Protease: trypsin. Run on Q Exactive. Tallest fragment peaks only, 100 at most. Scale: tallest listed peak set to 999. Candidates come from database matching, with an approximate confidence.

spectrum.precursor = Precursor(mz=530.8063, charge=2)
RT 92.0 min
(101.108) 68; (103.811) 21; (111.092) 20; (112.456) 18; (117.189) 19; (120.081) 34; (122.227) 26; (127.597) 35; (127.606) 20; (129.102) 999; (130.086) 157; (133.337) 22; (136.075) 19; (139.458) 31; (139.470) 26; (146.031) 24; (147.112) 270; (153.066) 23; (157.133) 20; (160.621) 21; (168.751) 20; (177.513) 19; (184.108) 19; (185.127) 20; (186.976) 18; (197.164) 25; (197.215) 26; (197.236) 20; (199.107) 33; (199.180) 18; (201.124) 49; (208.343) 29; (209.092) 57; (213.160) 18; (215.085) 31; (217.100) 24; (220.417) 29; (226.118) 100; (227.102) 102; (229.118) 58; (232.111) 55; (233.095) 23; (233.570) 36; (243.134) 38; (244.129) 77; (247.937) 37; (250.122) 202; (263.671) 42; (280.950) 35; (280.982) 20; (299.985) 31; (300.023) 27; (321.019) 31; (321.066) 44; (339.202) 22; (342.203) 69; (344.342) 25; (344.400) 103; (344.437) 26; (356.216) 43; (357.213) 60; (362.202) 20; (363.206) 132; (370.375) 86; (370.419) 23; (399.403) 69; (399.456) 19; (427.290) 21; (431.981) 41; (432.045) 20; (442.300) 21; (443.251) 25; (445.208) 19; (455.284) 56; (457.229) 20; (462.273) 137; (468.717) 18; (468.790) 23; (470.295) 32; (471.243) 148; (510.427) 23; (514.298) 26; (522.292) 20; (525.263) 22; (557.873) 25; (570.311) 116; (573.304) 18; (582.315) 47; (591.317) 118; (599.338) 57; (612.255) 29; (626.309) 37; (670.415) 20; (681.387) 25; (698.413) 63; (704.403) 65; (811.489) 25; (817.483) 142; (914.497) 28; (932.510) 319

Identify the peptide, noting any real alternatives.
* KDILEVICK (0.99)

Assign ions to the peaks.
{"101.108": "a1", "129.102": "y1-H2O", "130.086": "y1-NH3", "147.112": "y1", "226.118": "b2-H2O", "227.102": "b2-NH3", "232.111": "y2-H2O", "233.095": "y2-NH3", "244.129": "b2", "250.122": "y2", "339.202": "b3-H2O", "342.203": "internal DIL", "356.216": "internal ILE", "357.213": "b3", "363.206": "y3", "442.300": "a4", "445.208": "internal EVIC", "455.284": "internal ILEV", "462.273": "y4", "470.295": "b4", "471.243": "internal DILE", "522.292": "prec-NH3 2+", "573.304": "y5-H2O", "582.315": "b5-NH3", "591.317": "y5", "599.338": "b5", "670.415": "a6", "681.387": "b6-NH3", "698.413": "b6", "704.403": "y6", "811.489": "b7", "817.483": "y7", "914.497": "b8", "932.510": "y8"}